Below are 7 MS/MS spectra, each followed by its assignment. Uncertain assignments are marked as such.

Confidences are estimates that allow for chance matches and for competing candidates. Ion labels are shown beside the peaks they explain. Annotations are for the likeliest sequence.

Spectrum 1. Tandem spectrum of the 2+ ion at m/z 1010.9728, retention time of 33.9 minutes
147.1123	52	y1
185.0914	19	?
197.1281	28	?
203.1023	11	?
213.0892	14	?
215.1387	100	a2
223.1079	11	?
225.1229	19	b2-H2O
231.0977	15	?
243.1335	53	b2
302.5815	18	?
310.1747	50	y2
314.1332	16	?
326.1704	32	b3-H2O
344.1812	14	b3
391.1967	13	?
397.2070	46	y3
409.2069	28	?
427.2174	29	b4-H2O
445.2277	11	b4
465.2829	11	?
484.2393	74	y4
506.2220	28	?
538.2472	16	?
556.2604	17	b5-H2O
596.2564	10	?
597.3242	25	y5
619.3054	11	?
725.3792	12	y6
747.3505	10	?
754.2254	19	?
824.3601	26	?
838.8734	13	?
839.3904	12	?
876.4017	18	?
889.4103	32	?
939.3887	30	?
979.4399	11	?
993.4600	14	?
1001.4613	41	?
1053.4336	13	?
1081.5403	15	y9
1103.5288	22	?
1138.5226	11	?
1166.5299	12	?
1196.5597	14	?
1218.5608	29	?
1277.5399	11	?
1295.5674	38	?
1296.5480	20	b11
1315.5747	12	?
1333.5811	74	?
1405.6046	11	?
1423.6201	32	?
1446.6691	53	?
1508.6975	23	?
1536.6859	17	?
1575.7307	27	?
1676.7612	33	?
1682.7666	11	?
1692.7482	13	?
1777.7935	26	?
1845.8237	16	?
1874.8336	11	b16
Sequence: ELTTEIDNNIEQISSYK with an aluminium ion in place of three protons (+23.958 Da) (unlocalised), strong

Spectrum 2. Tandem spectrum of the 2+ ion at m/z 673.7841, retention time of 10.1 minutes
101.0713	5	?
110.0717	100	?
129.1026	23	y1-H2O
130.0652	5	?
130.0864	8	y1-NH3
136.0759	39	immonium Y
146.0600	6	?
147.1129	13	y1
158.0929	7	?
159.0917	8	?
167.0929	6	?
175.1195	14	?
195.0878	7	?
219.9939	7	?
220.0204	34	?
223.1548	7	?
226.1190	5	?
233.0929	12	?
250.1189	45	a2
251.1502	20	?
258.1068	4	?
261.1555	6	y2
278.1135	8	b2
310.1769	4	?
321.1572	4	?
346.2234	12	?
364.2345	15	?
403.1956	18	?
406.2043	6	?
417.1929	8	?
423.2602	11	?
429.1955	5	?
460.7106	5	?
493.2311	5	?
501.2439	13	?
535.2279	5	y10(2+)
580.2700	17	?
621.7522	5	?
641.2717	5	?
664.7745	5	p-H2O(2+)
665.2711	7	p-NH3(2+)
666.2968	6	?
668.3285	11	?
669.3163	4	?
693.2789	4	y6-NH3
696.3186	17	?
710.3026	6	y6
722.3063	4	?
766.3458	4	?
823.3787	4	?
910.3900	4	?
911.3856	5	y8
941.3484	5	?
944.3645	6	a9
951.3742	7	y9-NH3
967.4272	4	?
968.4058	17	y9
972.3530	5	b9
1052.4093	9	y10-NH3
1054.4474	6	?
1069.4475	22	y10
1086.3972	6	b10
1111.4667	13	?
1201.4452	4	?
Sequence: NYTGNSPSENNK, carrying a sodium ion in place of a proton (+21.982 Da) at an undetermined site, strong

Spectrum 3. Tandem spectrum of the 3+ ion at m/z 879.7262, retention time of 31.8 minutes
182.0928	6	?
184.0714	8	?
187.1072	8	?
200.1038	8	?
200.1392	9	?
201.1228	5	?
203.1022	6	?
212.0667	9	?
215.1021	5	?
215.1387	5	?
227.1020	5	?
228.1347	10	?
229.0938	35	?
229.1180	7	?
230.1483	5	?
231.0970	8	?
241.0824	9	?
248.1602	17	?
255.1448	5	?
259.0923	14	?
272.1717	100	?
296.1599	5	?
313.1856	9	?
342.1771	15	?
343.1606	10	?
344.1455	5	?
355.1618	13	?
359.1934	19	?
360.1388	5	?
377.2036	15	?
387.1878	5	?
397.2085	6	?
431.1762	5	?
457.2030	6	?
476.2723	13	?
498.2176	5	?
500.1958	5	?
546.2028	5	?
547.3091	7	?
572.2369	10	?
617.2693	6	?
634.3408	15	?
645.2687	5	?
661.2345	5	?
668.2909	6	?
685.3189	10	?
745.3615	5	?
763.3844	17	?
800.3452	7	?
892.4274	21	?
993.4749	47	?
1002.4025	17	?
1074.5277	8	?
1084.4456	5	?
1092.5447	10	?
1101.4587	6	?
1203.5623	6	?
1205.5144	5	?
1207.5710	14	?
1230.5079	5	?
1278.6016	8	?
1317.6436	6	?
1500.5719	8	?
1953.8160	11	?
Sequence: unknown

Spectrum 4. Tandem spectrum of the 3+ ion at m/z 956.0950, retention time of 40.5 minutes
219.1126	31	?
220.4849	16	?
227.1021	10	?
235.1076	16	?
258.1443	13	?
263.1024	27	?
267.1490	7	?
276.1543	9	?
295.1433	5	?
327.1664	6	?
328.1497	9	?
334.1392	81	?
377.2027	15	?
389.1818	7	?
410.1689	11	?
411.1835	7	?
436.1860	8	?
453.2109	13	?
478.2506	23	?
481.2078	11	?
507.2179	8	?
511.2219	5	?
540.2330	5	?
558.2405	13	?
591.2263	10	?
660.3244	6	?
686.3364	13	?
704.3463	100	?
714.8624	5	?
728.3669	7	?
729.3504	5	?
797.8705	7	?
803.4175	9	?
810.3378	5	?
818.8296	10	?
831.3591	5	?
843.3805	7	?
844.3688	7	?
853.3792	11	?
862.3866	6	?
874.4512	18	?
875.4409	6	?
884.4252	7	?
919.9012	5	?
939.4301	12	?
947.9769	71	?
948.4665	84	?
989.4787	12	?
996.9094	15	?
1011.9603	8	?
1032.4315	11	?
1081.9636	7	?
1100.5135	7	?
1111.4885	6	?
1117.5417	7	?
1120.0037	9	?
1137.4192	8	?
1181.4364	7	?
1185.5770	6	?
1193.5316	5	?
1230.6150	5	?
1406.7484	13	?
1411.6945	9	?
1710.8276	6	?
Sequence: unknown

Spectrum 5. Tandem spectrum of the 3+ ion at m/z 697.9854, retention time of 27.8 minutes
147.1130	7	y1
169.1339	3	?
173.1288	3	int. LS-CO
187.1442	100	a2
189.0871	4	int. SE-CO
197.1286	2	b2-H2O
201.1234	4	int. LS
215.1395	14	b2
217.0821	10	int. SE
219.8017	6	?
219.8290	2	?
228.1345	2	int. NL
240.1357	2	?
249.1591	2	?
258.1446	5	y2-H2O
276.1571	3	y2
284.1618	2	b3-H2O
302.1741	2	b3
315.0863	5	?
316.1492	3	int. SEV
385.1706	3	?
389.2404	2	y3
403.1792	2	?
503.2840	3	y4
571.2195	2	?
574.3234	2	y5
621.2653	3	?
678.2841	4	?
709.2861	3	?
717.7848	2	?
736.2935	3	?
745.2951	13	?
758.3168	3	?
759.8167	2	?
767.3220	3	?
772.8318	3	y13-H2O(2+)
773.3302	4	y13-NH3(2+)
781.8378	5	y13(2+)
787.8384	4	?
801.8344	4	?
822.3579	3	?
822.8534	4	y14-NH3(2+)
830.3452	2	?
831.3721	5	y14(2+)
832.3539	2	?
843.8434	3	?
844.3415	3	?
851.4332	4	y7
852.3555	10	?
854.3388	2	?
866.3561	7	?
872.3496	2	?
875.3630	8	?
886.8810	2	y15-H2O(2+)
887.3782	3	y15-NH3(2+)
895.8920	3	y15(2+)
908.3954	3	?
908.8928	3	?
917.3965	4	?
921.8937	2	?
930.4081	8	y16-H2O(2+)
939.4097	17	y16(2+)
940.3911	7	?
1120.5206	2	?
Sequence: TLSEVSIQTEDNYANLEK with a calcium ion in place of two protons (+37.947 Da); the site is not settled, strong

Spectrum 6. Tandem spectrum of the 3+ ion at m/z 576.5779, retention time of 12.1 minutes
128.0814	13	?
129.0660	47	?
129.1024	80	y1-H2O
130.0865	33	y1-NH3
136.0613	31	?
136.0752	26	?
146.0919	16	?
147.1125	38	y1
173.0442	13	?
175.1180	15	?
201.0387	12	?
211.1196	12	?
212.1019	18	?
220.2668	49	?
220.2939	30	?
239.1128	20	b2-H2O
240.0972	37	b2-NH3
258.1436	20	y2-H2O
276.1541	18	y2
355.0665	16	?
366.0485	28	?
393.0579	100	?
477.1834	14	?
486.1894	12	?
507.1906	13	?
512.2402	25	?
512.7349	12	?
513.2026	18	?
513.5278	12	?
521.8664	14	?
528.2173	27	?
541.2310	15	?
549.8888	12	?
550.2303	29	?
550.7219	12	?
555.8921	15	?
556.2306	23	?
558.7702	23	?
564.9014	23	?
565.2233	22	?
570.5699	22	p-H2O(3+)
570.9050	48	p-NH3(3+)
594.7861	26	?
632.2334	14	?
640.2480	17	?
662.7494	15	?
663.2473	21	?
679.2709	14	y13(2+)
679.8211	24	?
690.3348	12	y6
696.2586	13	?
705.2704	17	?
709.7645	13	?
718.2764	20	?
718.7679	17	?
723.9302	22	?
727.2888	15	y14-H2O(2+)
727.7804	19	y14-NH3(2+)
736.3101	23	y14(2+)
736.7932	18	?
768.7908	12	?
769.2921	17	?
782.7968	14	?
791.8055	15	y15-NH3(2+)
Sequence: QQNEEGAATAANTQEK plus a calcium ion in place of two protons (+37.947 Da), site not determined, weak

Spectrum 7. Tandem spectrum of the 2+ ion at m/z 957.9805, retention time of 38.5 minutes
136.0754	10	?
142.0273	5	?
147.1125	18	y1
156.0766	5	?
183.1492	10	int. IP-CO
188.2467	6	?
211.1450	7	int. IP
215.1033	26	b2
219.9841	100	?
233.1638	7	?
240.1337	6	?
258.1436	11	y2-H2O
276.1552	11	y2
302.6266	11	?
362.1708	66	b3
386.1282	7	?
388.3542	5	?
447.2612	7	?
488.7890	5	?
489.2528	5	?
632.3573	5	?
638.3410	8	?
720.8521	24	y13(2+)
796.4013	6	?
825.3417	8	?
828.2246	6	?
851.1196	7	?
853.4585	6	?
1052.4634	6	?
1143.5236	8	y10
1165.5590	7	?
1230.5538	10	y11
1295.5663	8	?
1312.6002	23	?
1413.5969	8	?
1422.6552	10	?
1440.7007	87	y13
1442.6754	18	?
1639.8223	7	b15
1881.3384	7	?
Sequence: VDFIPISGFEGDNLIEK with a sodium ion in place of a proton (+21.982 Da) (unlocalised), weak

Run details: Species of origin: Plasmodium falciparum 3D7. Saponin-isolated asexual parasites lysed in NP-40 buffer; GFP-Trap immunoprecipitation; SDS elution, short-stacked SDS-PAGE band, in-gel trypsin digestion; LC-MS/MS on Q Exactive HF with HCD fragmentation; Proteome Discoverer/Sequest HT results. Digestion: trypsin. The instrument in this experiment was Q Exactive HF; ions were fragmented by HCD.